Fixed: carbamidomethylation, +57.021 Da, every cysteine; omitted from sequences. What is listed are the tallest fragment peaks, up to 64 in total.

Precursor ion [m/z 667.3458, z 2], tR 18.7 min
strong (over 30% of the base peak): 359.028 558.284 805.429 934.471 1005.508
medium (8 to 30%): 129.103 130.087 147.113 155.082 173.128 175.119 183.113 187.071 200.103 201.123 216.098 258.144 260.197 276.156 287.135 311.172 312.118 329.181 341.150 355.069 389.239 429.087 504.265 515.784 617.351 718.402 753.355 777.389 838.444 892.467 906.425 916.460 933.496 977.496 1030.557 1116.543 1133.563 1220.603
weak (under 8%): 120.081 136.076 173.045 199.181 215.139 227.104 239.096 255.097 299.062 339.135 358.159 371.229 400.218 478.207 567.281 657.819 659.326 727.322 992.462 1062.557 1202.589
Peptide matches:
1. LSQAESTIDELK | 99%
Mods: none | Calculated monoisotopic mass: 1332.6773 Da | Mass error: -0.2 ppm | Explained intensity: 64% | Cleavages seen: 11 of 11 | Protein: Dynactin subunit 1 (DCTN1, Q14203) | Position in protein: 416-427 | Organism: Homo sapiens | Order not shown by the fragments: none
Annotation: y1-H2O at 129.10, y1-NH3 at 130.09, y1 at 147.11, a2 at 173.13, b2-H2O at 183.11, int QA at 200.10, b2 at 201.12, int TI at 215.14, int SQ at 216.10, y2 at 260.20, int SQA at 287.14, b3-H2O at 311.17, b3 at 329.18, int IDE at 358.16, y3-H2O at 371.23, y3 at 389.24, b4 at 400.22, y4 at 504.27, y10-H2O++ at 558.28, y10++ at 567.28, y5 at 617.35, y6 at 718.40, y7 at 805.43, y8-H2O at 916.46, y8 at 934.47, y9 at 1005.51, y10-NH3 at 1116.54, y10 at 1133.56, y11-H2O at 1202.59, y11 at 1220.60

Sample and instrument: The sample was obtained from Homo sapiens. Sample details: run type: fraction series; strain: HEK293; material: cells; fraction: 06. Which fragmentation method? HCD.